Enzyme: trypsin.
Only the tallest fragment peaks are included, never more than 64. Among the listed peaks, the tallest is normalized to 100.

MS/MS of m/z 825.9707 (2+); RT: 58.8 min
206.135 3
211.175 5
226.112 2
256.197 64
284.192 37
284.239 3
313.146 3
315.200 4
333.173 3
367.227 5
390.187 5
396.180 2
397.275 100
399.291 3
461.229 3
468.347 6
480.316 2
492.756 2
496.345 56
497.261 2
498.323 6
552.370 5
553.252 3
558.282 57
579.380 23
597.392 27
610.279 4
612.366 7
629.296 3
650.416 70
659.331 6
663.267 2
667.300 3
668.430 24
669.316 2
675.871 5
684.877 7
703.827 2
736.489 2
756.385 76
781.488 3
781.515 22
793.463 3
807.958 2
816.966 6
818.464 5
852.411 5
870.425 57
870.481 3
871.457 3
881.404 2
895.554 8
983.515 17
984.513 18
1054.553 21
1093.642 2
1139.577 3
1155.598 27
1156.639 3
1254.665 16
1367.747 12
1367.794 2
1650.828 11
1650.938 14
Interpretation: [Carbamidomethyl]-LILVTAINPTPAGEGK
Confidence in the match: 75%
Other candidates: none found
Precursor neutral mass: 1649.927 Da
Fragment ions:
206.135 3 ?
211.175 5 ?
226.112 2 ?
256.197 64 a2
284.192 37 b2
284.239 3 ?
313.146 3 int(NPT)
315.200 4 ?
333.173 3 y3
367.227 5 ?
390.187 5 ?
396.180 2 ?
397.275 100 b3
399.291 3 ?
461.229 3 y5
468.347 6 a4
480.316 2 ?
492.756 2 ?
496.345 56 b4
497.261 2 ?
498.323 6 ?
552.370 5 ?
553.252 3 ?
558.282 57 y6
579.380 23 b5-H2O
597.392 27 b5
610.279 4 ?
612.366 7 ?
629.296 3 ?
650.416 70 b6-H2O
659.331 6 y7
663.267 2 ?
667.300 3 ?
668.430 24 b6
669.316 2 ?
675.871 5 y14-NH3++
684.877 7 ?
703.827 2 ?
736.489 2 ?
756.385 76 y8
781.488 3 ?
781.515 22 b7
793.463 3 ?
807.958 2 ?
816.966 6 prec-H2O++
818.464 5 ?
852.411 5 y9-H2O
870.425 57 y9
870.481 3 ?
871.457 3 ?
881.404 2 ?
895.554 8 b8
983.515 17 y10
984.513 18 y10 M+1
1054.553 21 y11
1093.642 2 b10
1139.577 3 ?
1155.598 27 y12
1156.639 3 ?
1254.665 16 y13
1367.747 12 y14
1367.794 2 ?
1650.828 11 ?
1650.938 14 prec